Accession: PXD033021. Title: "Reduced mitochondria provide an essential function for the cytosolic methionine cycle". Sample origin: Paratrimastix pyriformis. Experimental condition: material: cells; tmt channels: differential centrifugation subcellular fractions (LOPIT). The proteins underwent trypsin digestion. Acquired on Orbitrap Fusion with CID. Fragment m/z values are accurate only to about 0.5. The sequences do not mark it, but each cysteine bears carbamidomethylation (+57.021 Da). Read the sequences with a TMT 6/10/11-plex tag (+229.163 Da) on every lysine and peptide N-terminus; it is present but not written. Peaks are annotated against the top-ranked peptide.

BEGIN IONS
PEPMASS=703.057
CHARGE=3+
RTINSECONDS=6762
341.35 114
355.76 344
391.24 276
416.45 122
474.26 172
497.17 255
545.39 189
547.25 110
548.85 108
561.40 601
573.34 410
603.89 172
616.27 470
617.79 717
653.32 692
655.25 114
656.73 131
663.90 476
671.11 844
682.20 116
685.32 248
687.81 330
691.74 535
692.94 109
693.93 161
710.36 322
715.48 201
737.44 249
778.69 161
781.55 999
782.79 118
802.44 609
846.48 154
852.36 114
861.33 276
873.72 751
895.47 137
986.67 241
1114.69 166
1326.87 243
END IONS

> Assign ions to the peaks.
416.45: y4
545.39: y5 +E
616.27: y6 +A
715.48: y7 +V
802.44: y8 +S
873.72: y9 +A
986.67: y10 +L
1114.69: y11 +Q
1326.87: y13 +PD
663.90: y13(2+)
474.26: b2 +ML
573.34: b3 +V
710.36: b4 +H
355.76: b4(2+)
781.55: b5 +A
391.24: b5(2+)
561.40: b8(2+) +PDQ
617.79: b9(2+) +L
653.32: b10(2+) +A
846.48: b14(2+)
548.85: y11-H2O(2+)
737.44: b12-H2O(2+)

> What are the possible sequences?
MLVHAPDQLASVAEVAAR
Reliability: confident, 99%

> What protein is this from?
Transcription elongation factor S-II (PAPYR_1271, A0ABQ8UU87), residues 166 to 183.

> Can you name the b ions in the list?
b2, b3, b4, b5, b8, b9, b10 and b14.

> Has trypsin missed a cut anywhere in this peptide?
The peptide contains none.

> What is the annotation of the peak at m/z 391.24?
m/z 391.24 represents b5(2+), namely the first 5 residues (MLVHA), charge 2+.